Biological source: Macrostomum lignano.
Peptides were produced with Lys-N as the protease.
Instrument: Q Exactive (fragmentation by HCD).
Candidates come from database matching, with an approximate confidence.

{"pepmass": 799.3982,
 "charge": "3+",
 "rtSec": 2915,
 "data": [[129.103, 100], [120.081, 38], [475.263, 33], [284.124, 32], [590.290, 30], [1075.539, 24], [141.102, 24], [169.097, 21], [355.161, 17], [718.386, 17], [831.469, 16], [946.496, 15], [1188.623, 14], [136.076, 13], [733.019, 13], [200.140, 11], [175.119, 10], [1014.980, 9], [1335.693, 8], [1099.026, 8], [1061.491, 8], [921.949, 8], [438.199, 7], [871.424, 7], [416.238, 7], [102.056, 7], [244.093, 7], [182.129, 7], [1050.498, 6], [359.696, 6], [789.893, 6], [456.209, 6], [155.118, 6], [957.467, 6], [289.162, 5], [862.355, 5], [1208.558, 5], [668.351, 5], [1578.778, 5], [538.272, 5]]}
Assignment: KAPADATYNEFIEDLKDSVNR 0.99
Formula: C104H162N28O37 | Measured neutral mass: 2395.173 Da
Annotation:
mz,ion
102.056,imm(E)
120.081,imm(F)
136.076,imm(Y)
141.102,int(AP-CO)
169.097,int(AP)
175.119,y(1)
182.129,b(2)-H2O
200.140,b(2)
244.093,int(NE)
284.124,int(PAD)
289.162,y(2)
355.161,int(APAD)
359.696,y(6)(2+)
416.238,y(7)(2+)
456.209,int(PADAT)
475.263,y(4)
538.272,y(9)(2+)
590.290,y(5)
668.351,y(11)(2+)
718.386,y(6)
733.019,y(19)(3+)
789.893,y(13)(2+)
831.469,y(7)
871.424,y(14)(2+)
921.949,y(15)(2+)
946.496,y(8)
957.467,y(16)(2+)
1014.980,y(17)(2+)
1050.498,y(18)(2+)
1061.491,b(10)
1075.539,y(9)
1099.026,y(19)(2+)
1188.623,y(10)
1208.558,b(11)
1335.693,y(11)
1578.778,y(13)